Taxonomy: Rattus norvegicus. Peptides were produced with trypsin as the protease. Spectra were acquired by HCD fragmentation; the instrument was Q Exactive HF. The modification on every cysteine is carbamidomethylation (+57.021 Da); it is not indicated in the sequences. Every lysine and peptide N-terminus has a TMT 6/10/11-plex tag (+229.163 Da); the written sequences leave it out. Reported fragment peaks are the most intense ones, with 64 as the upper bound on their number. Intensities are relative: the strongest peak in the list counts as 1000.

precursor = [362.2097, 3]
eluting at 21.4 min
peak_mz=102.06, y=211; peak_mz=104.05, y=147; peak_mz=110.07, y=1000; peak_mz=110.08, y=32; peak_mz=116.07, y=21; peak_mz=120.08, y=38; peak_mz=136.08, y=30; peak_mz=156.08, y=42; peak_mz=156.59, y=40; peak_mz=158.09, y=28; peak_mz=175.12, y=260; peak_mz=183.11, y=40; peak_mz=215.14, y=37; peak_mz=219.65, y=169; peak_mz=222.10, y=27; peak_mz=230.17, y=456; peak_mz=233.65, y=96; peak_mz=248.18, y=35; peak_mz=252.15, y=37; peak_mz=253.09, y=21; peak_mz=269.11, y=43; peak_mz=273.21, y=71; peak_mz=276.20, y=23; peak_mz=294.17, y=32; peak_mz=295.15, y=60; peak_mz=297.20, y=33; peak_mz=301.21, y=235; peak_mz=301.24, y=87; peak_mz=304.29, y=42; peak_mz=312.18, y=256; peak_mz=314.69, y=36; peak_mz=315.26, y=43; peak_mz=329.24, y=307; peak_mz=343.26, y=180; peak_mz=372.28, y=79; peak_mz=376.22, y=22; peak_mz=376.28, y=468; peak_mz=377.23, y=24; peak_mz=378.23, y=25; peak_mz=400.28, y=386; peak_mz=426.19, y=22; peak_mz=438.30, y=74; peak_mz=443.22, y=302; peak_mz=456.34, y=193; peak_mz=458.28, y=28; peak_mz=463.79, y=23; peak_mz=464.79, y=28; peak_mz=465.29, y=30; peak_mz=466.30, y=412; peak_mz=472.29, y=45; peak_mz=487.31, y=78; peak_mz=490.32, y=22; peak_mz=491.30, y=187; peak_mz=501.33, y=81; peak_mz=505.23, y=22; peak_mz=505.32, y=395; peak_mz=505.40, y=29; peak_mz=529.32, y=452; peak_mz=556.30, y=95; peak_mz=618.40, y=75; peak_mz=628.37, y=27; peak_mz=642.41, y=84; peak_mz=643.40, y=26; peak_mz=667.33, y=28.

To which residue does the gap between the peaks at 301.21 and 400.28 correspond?
The observed gap, 99.07, agrees with the residue mass of valine (V), 99.07.

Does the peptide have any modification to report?
No, nothing to report.

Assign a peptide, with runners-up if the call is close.
1. AVELMHR, probability 99%

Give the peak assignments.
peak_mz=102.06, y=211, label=imm(E); peak_mz=104.05, y=147, label=imm(M); peak_mz=110.07, y=1000, label=imm(H); peak_mz=110.08, y=32, label=?; peak_mz=116.07, y=21, label=?; peak_mz=120.08, y=38, label=?; peak_mz=136.08, y=30, label=?; peak_mz=156.08, y=42, label=?; peak_mz=156.59, y=40, label=y2^2+; peak_mz=158.09, y=28, label=y1-17; peak_mz=175.12, y=260, label=y1; peak_mz=183.11, y=40, label=?; peak_mz=215.14, y=37, label=?; peak_mz=219.65, y=169, label=?; peak_mz=222.10, y=27, label=?; peak_mz=230.17, y=456, label=cleaved tag; peak_mz=233.65, y=96, label=?; peak_mz=248.18, y=35, label=?; peak_mz=252.15, y=37, label=?; peak_mz=253.09, y=21, label=?; peak_mz=269.11, y=43, label=int MH; peak_mz=273.21, y=71, label=a1; peak_mz=276.20, y=23, label=?; peak_mz=294.17, y=32, label=y2-18; peak_mz=295.15, y=60, label=y2-17; peak_mz=297.20, y=33, label=?; peak_mz=301.21, y=235, label=b1; peak_mz=301.24, y=87, label=?; peak_mz=304.29, y=42, label=?; peak_mz=312.18, y=256, label=y2; peak_mz=314.69, y=36, label=?; peak_mz=315.26, y=43, label=?; peak_mz=329.24, y=307, label=?; peak_mz=343.26, y=180, label=?; peak_mz=372.28, y=79, label=a2; peak_mz=376.22, y=22, label=?; peak_mz=376.28, y=468, label=?; peak_mz=377.23, y=24, label=?; peak_mz=378.23, y=25, label=?; peak_mz=400.28, y=386, label=b2; peak_mz=426.19, y=22, label=y3-17; peak_mz=438.30, y=74, label=?; peak_mz=443.22, y=302, label=y3; peak_mz=456.34, y=193, label=?; peak_mz=458.28, y=28, label=?; peak_mz=463.79, y=23, label=?; peak_mz=464.79, y=28, label=?; peak_mz=465.29, y=30, label=?; peak_mz=466.30, y=412, label=?; peak_mz=472.29, y=45, label=?; peak_mz=487.31, y=78, label=?; peak_mz=490.32, y=22, label=?; peak_mz=491.30, y=187, label=?; peak_mz=501.33, y=81, label=a3; peak_mz=505.23, y=22, label=?; peak_mz=505.32, y=395, label=?; peak_mz=505.40, y=29, label=?; peak_mz=529.32, y=452, label=b3; peak_mz=556.30, y=95, label=y4; peak_mz=618.40, y=75, label=?; peak_mz=628.37, y=27, label=?; peak_mz=642.41, y=84, label=b4; peak_mz=643.40, y=26, label=?; peak_mz=667.33, y=28, label=y5-18.

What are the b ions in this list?
b1, b2, b3 and b4.

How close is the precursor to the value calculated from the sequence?
Theoretical m/z = 362.2093, thus error = +1.0 ppm.

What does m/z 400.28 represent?
Identity of m/z 400.28: b2 - the first 2 residues (AV), charge 1+.